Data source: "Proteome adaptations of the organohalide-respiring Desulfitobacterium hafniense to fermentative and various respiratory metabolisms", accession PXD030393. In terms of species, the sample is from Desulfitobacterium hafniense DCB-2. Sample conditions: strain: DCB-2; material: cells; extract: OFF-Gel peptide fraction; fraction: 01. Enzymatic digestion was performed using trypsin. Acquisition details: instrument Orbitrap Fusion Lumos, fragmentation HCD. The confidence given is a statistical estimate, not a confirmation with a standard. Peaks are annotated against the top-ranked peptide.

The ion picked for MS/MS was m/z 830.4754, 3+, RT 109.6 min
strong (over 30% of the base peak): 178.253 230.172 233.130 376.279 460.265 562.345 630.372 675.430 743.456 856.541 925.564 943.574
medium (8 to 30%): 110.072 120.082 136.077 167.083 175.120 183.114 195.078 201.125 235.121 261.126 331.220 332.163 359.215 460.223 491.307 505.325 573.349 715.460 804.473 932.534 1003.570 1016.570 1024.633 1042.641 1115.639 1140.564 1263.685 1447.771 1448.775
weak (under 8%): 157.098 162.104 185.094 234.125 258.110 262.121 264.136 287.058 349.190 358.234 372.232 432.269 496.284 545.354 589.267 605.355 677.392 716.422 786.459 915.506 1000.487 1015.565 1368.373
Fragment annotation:
- b4, 630.372
- y1, 376.279
- b5, 743.456
- tag ion, 230.172
- y3, 562.345
- b7-18, 925.564
- b7, 943.574
- b6, 856.541
- internal PY-28, 233.130
- b2, 460.265
- y4, 675.430
- b8-18, 1024.633
- y2, 491.307
- a5, 715.460
- b3, 573.349
- y5, 804.473
- internal PY, 261.126
- y6, 932.534
- y7, 1003.570
- imm(Y), 136.077
- internal PYA, 332.163
- internal PS-18, 167.083
- b8, 1042.641
- internal IS-18, 183.114
- y11 13C, 1448.775
- y9, 1263.685
- y11, 1447.771
- internal PYAQ, 460.223
- b1, 331.220
- internal IS, 201.125
- a3, 545.354
- y6-17, 915.506
- internal PS-28, 157.098
- internal QE, 258.110
- y5-18, 786.459
- a2, 432.269
- internal PS, 185.094
- internal PYAQE, 589.267
- y17^3+, 677.392
Proposed peptides:
  [TMT6plex]-TQ[Deamidated]IGIISVPSPYAQEIADK[TMT6plex]	secure, 99%
Modified residues: a TMT 6/10/11-plex tag on the N-terminus, deamidation on Q2 and a TMT 6/10/11-plex tag on K19
Chemical formula: C107[13C]8H187N23[15N]2O35
Monoisotopic mass: 2488.3831 Da
Error: +8.6 ppm
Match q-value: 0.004
Protein match: Redox-sensing transcriptional repressor Rex (rex, B8FVF9)
Position in protein: 146-164